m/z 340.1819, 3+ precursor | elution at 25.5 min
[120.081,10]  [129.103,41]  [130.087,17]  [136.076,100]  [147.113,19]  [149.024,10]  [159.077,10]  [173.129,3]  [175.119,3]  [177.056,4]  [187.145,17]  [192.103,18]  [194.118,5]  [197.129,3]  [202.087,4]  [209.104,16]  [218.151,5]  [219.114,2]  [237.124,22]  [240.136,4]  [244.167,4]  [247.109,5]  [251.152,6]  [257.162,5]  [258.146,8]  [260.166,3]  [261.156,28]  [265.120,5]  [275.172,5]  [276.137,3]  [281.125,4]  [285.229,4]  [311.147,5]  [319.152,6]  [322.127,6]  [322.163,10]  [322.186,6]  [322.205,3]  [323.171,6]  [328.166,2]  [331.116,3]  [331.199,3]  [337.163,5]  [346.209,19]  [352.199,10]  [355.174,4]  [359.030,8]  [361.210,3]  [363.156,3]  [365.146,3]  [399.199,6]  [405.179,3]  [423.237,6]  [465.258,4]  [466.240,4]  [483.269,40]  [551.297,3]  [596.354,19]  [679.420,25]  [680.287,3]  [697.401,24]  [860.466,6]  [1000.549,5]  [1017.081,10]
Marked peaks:
129.103	y1-H2O
130.087	y1-NH3
136.076	Y immonium
147.113	y1
159.077	b2
209.104	int HA
237.124	int TY-CO
247.109	int TY-H2O
251.152	int IH
257.162	y2-H2O
258.146	y2-NH3
265.120	int TY
275.172	y2
322.186	int IHA
328.166	b6-H2O++
337.163	int HAQ
346.209	y3
352.199	int TIH
405.179	b4-H2O
423.237	int TIHA
465.258	y4-H2O
466.240	y4-NH3
483.269	y4
596.354	y5
697.401	y6
860.466	y7
Candidate sequences:
* GTYTIHAQK	firm, 99%
Modified residues: none
Monoisotopic mass: 1017.5243 Da
Mass error: -0.5 ppm
Matched intensity: 62%
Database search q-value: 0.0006
Measured neutral mass: 1017.524 Da

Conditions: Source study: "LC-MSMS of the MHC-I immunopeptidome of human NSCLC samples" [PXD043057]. Sample: Homo sapiens. Conditions of this sample: material: lung tumor tissue; clinical group: non-small cell lung carcinoma; extract: MHC class I immunoprecipitation (W6/32), eluted peptides. Which protease was used? None; the peptides were measured undigested. Note that the instrument was orbitrap.